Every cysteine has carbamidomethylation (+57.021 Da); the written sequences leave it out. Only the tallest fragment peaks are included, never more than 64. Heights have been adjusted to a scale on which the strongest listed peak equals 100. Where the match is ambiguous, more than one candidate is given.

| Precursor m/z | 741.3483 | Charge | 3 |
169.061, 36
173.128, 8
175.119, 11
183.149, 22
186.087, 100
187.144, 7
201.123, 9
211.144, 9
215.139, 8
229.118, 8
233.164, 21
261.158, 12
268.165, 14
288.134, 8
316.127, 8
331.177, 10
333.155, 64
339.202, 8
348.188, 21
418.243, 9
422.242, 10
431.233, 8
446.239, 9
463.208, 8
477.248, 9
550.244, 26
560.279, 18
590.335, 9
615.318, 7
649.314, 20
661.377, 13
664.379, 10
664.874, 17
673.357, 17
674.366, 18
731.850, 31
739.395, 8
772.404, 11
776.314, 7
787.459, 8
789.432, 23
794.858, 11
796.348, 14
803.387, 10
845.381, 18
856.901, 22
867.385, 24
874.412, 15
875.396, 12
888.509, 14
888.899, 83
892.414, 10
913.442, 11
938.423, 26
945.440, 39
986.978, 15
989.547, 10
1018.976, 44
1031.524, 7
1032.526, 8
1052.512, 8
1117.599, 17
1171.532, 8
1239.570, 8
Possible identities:
#1 GQFISTSEIDALAAM(ox)VSDSNK + a sodium ion in place of a proton (+21.982 Da) (site open), 0.90
Peak assignments: {"169.061": "b_2-NH3", "173.128": "int. IS-CO", "186.087": "b_2", "201.123": "int. IS", "261.158": "y_2", "316.127": "b_3-NH3", "333.155": "b_3", "348.188": "y_3", "418.243": "a_4", "446.239": "b_4", "550.244": "y_5", "649.314": "y_6", "794.858": "y_15²⁺", "796.348": "y_7", "803.387": "y_8-CH4SO", "845.381": "y_16²⁺", "856.901": "y_17-CH4SO²⁺", "867.385": "y_8", "888.899": "y_17²⁺", "913.442": "y_18-CH4SO²⁺", "938.423": "y_9", "945.440": "y_18²⁺", "986.978": "y_19-CH4SO²⁺", "1018.976": "y_19²⁺", "1171.532": "b_11"}

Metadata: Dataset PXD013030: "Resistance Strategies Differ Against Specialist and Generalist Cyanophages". Recorded for this sample: organism: Synechococcus; treatment: cyanophage infection. The protease used was trypsin. Instrument used: Q Exactive. Fragmentation used: HCD.